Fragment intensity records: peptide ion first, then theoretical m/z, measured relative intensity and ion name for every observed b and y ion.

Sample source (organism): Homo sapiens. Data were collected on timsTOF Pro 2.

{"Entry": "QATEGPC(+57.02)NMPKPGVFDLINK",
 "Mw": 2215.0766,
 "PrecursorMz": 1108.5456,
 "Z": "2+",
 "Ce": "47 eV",
 "peak_list": {"487.324": [482, "y4+"], "602.351": [603, "y5+"], "749.419": [999, "y6+"], "1002.562": [861, "y9+"], "1214.529": [413, "b11+"], "1227.710": [637, "y11+"]}}

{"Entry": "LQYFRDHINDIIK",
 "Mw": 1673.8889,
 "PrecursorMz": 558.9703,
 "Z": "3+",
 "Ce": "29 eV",
 "peak_list": {"260.197": [354, "y2+"], "373.281": [402, "y3+"], "412.208": [361, "b6++"], "480.738": [236, "b7++"], "484.264": [389, "y8++"], "488.308": [180, "y4+"], "537.280": [416, "b8++"], "562.315": [180, "y9++"], "594.301": [236, "b9++"], "602.351": [569, "y5+"], "635.849": [555, "y10++"], "651.815": [999, "b10++"], "708.357": [187, "b11++"], "708.383": [326, "b5+"], "715.435": [208, "y6+"], "717.380": [222, "y11++"], "781.410": [153, "y12++"], "852.494": [146, "y7+"], "960.469": [229, "b7+"], "967.521": [76, "y8+"], "1270.690": [187, "y10+"]}}

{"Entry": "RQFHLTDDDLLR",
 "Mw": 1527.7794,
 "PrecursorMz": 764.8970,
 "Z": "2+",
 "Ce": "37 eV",
 "peak_list": {"288.203": [64, "y2+"], "401.287": [999, "y3+"], "432.235": [273, "b3+"], "516.314": [430, "y4+"], "569.294": [87, "b4+"], "631.341": [360, "y5+"], "682.378": [58, "b5+"], "746.368": [279, "y6+"], "783.426": [157, "b6+"], "847.416": [145, "y7+"], "898.453": [145, "b7+"], "960.500": [226, "y8+"], "1013.480": [58, "b8+"], "1097.559": [186, "y9+"], "1128.507": [261, "b9+"], "1241.591": [93, "b10+"], "1354.675": [267, "b11+"], "1372.686": [244, "y11+"]}}

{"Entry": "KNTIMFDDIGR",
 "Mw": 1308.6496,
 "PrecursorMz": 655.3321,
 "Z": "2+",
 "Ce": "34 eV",
 "peak_list": {"232.140": [224, "y2+"], "243.145": [193, "b2+"], "344.193": [177, "b3+"], "345.224": [406, "y3+"], "457.277": [52, "b4+"], "460.251": [213, "y4+"], "575.278": [317, "y5+"], "722.347": [411, "y6+"], "735.386": [146, "b6+"], "850.413": [172, "b7+"], "853.387": [999, "y7+"], "965.440": [385, "b8+"], "966.471": [302, "y8+"], "1067.519": [494, "y9+"], "1181.562": [135, "y10+"]}}

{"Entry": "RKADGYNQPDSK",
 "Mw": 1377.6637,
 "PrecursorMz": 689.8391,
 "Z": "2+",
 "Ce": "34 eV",
 "peak_list": {"234.145": [289, "y2+"], "285.203": [505, "b2+"], "356.240": [120, "b3+"], "446.225": [518, "y4+"], "471.267": [999, "b4+"], "528.289": [734, "b5+"], "691.352": [566, "b6+"], "805.395": [277, "b7+"], "908.411": [241, "y8+"], "933.454": [626, "b8+"], "1145.533": [746, "b10+"]}}

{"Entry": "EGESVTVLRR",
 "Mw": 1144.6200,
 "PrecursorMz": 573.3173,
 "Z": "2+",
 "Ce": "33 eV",
 "peak_list": {"316.114": [999, "b3+"], "543.373": [266, "y4+"], "603.262": [361, "b6+"], "644.420": [200, "y5+"], "830.521": [285, "y7+"], "971.516": [342, "b9+"]}}

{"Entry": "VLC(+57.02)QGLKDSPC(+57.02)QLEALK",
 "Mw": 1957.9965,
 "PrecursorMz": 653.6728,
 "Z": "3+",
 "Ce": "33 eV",
 "peak_list": {"479.755": [593, "y8++"], "501.258": [186, "b9++"], "573.361": [169, "y5+"], "793.914": [948, "y14++"], "861.450": [186, "y7+"], "873.929": [372, "y15++"], "906.953": [931, "b16++"], "958.503": [999, "y8+"], "1001.508": [677, "b9+"], "1160.562": [626, "y10+"]}}

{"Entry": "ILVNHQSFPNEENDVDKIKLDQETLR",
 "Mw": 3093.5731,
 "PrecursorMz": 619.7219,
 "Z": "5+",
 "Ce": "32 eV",
 "peak_list": {"389.251": [190, "y3+"], "501.783": [523, "y8++"], "518.293": [293, "y4+"], "558.325": [428, "y9++"], "640.325": [103, "b11++"], "646.352": [380, "y5+"], "679.886": [380, "y11++"], "761.379": [396, "y6+"], "786.933": [190, "y13++"], "792.436": [95, "b7+"], "843.955": [999, "y14++"], "874.463": [198, "y7+"], "939.505": [373, "b8+"], "972.997": [420, "y16++"], "1002.558": [190, "y8+"], "1030.019": [460, "y17++"], "1078.545": [222, "y18++"], "1115.642": [79, "y9+"], "1243.737": [214, "y10+"], "1259.625": [373, "y21++"], "1358.764": [278, "y11+"]}}

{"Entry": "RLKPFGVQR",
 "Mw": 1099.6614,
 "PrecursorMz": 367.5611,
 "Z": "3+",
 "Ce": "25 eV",
 "peak_list": {"248.174": [938, "b4++"], "270.192": [579, "b2+"], "303.178": [321, "y2+"], "398.287": [333, "b3+"], "459.267": [530, "y4+"], "606.336": [999, "y5+"], "703.389": [148, "y6+"]}}

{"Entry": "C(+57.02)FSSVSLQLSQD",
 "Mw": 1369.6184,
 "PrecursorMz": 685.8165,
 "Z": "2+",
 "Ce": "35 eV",
 "peak_list": {"262.103": [729, "y2+"], "308.106": [297, "b2+"], "349.135": [675, "y3+"], "395.138": [702, "b3+"], "462.219": [351, "y4+"], "482.170": [432, "b4+"], "581.239": [364, "b5+"], "590.278": [594, "y5+"], "668.271": [999, "b6+"], "790.394": [162, "y7+"], "909.413": [486, "b8+"], "1022.498": [540, "b9+"]}}

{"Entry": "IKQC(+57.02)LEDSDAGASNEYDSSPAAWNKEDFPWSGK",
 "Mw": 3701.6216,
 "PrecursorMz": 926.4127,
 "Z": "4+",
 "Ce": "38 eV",
 "peak_list": {"370.245": [184, "b3+"], "444.218": [176, "b7++"], "477.246": [162, "y4+"], "530.276": [455, "b4+"], "545.248": [316, "b9++"], "580.766": [360, "b10++"], "604.291": [301, "y10++"], "609.277": [411, "b11++"], "643.360": [668, "b5+"], "644.796": [999, "b12++"], "721.367": [88, "y6+"], "732.849": [316, "y12++"], "745.333": [367, "b14++"], "772.402": [287, "b6+"], "809.854": [169, "b15++"], "816.894": [301, "y14++"], "836.394": [154, "y7+"], "860.410": [323, "y15++"], "887.429": [602, "b7+"], "903.926": [624, "y16++"], "961.439": [617, "y17++"], "965.436": [191, "y8+"], "974.461": [95, "b8+"], "1042.971": [330, "y18++"], "1089.488": [88, "b9+"], "1107.492": [404, "y19++"], "1160.525": [353, "b10+"], "1164.514": [169, "y20++"], "1207.574": [294, "y10+"], "1208.030": [279, "y21++"], "1217.547": [220, "b11+"], "1243.548": [73, "y22++"], "1272.059": [485, "y23++"], "1288.584": [338, "b12+"], "1375.616": [154, "b13+"], "1632.781": [294, "y14+"]}}

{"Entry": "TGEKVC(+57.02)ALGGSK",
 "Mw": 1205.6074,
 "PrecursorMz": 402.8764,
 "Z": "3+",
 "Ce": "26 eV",
 "peak_list": {"291.166": [446, "y3+"], "348.188": [799, "y4+"], "461.272": [169, "y5+"], "532.309": [323, "y6+"], "553.287": [400, "y11++"], "675.313": [369, "b6+"], "692.340": [338, "y7+"], "791.408": [999, "y8+"]}}

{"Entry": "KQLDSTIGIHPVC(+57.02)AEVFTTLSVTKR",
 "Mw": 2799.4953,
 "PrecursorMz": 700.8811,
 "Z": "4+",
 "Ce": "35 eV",
 "peak_list": {"404.262": [181, "y3+"], "453.274": [673, "y8++"], "485.272": [72, "b4+"], "503.330": [72, "y4+"], "547.304": [442, "b10++"], "572.304": [398, "b5+"], "590.362": [999, "y5+"], "595.830": [188, "b11++"], "645.364": [470, "b12++"], "673.352": [311, "b6+"], "703.446": [579, "y6+"], "725.380": [775, "b13++"], "760.898": [362, "b14++"], "786.436": [261, "b7+"], "804.494": [442, "y7+"], "825.419": [304, "b15++"], "843.457": [152, "b8+"], "874.954": [232, "b16++"], "905.541": [174, "y8+"], "956.541": [384, "b9+"], "999.012": [174, "b18++"], "1008.041": [181, "y18++"], "1052.610": [326, "y9+"], "1064.583": [253, "y19++"], "1093.600": [159, "b10+"], "1106.078": [80, "b20++"], "1151.678": [174, "y10+"], "1190.653": [80, "b11+"], "1216.136": [159, "y22++"], "1280.721": [297, "y11+"], "1289.721": [333, "b12+"]}}